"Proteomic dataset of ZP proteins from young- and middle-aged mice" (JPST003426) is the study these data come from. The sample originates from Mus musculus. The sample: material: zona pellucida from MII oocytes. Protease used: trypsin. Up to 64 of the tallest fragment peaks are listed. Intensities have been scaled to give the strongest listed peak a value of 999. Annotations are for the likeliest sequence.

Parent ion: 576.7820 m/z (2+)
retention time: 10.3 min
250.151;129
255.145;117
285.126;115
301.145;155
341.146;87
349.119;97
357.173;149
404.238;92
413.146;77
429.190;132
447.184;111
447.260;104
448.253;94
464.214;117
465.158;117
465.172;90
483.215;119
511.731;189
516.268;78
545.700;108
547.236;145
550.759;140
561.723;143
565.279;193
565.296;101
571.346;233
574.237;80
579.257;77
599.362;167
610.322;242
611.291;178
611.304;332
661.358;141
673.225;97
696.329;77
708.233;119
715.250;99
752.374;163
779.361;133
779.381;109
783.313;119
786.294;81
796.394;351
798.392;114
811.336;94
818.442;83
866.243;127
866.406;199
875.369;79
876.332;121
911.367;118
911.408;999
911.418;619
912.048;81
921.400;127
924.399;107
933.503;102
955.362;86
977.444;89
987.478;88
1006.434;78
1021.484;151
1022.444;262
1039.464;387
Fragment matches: {"y3 +DK[Carbamidomethyl]K": 447.260, "y4 +Y": 610.322, "y5 +W": 796.394, "y6 +D": 911.418, "y7 +Q": 1039.464, "b3 +IQD": 357.173, "y5-NH3": 779.381, "y7-H2O": 1021.484, "y7-NH3": 1022.444, "y7-NH3++": 511.731, "int. YDK[Carbamidomethyl]": 464.214, "int. DWY": 465.172}
Peptide: IQDWYDK[Carbamidomethyl]K
P(correct): 35%
Competing matches: IQDWYD[Carbamidomethyl]KK [35%]
The peaks do not settle the modification site.
Precursor neutral mass: 1151.549 Da